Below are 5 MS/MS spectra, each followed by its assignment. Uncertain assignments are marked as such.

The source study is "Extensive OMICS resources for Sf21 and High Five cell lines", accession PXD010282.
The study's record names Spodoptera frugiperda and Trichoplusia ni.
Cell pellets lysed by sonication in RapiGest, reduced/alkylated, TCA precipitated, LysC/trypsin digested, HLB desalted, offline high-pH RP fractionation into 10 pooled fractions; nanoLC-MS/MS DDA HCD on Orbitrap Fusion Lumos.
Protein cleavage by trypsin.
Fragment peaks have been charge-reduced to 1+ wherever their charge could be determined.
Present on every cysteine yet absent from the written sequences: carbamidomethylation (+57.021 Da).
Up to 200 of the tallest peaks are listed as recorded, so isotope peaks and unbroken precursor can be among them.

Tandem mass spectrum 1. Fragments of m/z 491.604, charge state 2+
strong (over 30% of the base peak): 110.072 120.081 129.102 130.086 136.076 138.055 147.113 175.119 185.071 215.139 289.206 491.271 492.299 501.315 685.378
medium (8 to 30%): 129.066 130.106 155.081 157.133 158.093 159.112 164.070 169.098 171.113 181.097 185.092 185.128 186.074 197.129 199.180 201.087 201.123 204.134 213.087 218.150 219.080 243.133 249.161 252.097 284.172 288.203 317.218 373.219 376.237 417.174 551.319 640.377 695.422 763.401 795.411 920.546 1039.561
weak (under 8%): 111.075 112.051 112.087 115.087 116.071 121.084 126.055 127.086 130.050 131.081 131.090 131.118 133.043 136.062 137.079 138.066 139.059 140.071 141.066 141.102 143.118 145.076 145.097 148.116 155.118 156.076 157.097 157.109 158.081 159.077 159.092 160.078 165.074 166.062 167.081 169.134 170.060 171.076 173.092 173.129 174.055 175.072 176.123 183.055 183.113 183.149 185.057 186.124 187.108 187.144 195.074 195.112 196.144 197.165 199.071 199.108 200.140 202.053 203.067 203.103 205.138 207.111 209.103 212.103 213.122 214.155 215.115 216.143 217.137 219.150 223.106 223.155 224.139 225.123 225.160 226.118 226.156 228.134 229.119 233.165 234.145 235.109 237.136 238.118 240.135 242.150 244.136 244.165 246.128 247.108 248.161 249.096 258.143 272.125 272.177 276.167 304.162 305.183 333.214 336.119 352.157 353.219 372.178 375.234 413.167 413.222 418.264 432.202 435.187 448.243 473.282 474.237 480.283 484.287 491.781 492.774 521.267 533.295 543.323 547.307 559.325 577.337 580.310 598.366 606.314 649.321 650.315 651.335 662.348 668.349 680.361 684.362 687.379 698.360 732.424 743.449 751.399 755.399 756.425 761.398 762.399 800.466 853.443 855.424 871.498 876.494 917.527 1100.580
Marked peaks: no assignments
Candidates: no reliable match
Observed mass: 981.193 Da

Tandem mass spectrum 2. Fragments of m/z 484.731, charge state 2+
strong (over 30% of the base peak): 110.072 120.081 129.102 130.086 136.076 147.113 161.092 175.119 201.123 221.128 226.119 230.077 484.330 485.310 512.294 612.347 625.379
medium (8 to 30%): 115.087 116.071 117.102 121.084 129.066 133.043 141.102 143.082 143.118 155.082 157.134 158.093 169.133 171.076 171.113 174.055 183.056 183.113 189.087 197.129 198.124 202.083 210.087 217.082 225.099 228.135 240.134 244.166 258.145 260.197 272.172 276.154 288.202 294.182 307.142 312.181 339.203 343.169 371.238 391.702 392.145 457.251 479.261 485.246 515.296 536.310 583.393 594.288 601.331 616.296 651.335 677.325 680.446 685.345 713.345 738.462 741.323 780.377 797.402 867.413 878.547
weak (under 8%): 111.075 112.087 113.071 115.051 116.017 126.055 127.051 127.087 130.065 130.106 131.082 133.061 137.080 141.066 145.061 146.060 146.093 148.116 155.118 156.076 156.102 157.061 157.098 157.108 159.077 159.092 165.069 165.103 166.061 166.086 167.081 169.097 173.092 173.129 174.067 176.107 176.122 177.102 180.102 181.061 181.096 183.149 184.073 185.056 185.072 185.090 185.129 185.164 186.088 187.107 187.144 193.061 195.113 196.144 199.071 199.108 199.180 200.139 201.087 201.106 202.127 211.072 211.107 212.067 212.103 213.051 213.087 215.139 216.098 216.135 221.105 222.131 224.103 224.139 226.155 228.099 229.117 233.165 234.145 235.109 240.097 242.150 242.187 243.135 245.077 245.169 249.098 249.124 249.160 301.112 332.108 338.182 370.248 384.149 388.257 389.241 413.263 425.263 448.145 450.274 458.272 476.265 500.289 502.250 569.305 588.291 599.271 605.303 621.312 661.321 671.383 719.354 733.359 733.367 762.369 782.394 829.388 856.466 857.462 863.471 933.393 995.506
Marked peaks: 147.11: y1 +K, 276.15: y2 +E, 389.24: y3 +I, 536.31: y4 +F, 651.34: y5 +D, 780.38: y6 +E, 867.41: y7 +S, 189.09: b2 +TS, 129.10: y1-H2O, 130.09: y1-NH3, 258.15: y2-H2O, 762.37: y6-H2O, 171.08: b2-H2O, 161.09: a2, 120.08: Imm-F, 121.08: Imm-F isotope, 130.11: y1-H2O isotope, 148.12: y1 isotope
Candidates:
1) TSEDFIEK (prob. 98%)
Observed mass: 967.447 Da; Order not fixed by the main ion series: none

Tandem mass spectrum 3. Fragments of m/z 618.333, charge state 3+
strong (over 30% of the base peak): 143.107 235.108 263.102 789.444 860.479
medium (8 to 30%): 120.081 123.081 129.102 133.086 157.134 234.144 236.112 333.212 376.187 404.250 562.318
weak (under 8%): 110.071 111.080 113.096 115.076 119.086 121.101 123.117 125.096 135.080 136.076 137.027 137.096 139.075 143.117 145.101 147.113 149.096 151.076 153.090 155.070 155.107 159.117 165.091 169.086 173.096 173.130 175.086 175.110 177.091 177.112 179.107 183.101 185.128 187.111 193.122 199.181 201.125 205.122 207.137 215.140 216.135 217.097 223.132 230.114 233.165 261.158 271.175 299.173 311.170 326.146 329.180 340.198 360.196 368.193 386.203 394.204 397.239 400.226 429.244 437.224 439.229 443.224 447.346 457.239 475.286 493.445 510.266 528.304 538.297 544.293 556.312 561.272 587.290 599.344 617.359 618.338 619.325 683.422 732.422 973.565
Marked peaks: 147.11: y1 +K, 175.09: y3++ +SD, 556.31: y10++, 329.18: b3 +KEA, 165.09: b3++, 386.20: b4 +G, 457.24: b5 +A, 129.10: y1-H2O, 311.17: b3-H2O, 368.19: b4-H2O, 439.23: b5-H2O, 429.24: a5, 110.07: Imm-H
Candidates:
1) KEAGAGEVHIRVVASSDK (prob. 35%)
Observed mass: 1851.977 Da

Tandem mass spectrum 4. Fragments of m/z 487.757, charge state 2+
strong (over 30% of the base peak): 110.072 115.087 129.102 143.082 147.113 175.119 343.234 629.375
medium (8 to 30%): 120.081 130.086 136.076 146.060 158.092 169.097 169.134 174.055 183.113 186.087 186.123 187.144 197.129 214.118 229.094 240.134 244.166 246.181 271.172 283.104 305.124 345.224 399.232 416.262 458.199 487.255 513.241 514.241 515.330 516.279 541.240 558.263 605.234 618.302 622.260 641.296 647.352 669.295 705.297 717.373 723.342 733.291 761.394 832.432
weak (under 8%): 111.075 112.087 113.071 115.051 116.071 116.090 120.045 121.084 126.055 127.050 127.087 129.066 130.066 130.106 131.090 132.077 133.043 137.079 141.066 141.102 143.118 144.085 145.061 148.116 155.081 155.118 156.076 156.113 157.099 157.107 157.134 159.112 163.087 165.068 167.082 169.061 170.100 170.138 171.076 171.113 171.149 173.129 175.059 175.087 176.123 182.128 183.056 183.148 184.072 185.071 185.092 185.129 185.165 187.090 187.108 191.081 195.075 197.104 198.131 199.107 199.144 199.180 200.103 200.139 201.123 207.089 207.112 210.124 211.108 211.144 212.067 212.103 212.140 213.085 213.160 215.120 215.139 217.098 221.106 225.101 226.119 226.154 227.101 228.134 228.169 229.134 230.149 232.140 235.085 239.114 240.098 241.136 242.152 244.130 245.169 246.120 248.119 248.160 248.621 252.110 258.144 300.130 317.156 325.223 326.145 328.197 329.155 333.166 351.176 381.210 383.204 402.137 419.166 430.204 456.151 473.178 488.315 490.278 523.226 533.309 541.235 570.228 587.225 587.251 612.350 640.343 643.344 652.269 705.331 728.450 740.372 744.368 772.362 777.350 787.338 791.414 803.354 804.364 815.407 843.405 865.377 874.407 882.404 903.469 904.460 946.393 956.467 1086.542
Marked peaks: no assignments
Candidates: unidentified
Observed mass: 973.499 Da

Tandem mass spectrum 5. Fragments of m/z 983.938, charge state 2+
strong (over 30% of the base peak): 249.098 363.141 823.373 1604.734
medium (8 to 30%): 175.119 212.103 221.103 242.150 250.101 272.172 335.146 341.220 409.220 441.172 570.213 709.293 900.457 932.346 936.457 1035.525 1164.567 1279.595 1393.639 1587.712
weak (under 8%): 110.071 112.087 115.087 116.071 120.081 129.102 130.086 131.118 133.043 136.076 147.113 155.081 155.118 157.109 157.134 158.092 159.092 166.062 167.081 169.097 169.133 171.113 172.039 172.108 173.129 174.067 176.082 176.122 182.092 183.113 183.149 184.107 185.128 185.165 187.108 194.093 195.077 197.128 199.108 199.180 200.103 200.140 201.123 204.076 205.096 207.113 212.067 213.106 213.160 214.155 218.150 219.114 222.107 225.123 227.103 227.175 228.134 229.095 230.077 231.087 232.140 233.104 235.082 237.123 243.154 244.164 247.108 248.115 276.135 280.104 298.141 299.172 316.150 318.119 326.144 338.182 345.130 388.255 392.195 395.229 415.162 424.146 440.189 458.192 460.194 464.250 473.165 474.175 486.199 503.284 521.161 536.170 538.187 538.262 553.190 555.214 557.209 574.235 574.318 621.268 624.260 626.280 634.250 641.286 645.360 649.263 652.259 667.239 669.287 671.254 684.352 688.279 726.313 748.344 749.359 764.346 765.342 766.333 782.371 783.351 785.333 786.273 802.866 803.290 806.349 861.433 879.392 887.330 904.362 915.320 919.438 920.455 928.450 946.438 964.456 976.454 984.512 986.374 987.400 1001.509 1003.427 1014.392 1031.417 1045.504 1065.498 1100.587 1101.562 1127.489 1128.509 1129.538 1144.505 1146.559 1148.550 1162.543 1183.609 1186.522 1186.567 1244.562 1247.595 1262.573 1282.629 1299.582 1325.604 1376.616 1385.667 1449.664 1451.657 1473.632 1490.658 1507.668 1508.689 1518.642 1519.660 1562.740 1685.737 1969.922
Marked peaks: 175.12: y1 +R, 272.17: y2 +P, 919.44: y7, 201.12: b2 +SL, 316.15: b3 +D, 157.11: y1-H2O, 158.09: y1-NH3, 1587.71: y14-CH4SO, 183.11: b2-H2O, 298.14: b3-H2O, 173.13: a2, 112.09: Imm-R-NH3, 159.09: Imm-W, 176.12: y1 isotope
Candidates:
1) SLDQSEM(ox)PSGLSWM(ox)NPR (prob. 50%)
Observed mass: 1965.861 Da